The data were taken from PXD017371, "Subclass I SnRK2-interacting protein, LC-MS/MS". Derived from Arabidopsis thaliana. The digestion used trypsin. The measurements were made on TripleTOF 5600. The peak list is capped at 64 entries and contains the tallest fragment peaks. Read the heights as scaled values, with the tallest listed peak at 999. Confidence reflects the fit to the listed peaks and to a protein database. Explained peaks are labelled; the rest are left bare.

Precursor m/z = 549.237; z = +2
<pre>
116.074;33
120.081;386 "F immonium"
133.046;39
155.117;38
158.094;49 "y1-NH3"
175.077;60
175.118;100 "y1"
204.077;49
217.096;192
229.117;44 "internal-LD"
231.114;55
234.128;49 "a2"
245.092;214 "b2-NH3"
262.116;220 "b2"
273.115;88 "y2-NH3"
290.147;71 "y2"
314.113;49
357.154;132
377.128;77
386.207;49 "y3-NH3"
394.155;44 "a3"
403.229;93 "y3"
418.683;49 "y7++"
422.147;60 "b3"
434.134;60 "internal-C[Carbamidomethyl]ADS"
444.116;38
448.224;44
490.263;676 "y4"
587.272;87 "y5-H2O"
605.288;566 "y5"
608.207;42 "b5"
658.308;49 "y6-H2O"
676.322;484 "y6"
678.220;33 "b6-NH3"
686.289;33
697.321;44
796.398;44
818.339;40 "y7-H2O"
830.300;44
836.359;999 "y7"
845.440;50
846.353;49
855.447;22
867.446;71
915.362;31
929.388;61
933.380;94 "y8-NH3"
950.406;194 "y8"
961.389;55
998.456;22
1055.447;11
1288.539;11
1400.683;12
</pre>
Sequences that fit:
* FNC[Carbamidomethyl]ADSLDR [very high]
PTMs: carbamidomethylation on C3
Chemical formula: C44H68N14O17S
Monoisotopic mass: 1096.4608 Da
Bond coverage: 8 of 8
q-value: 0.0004
Precursor neutral mass: 1096.459 Da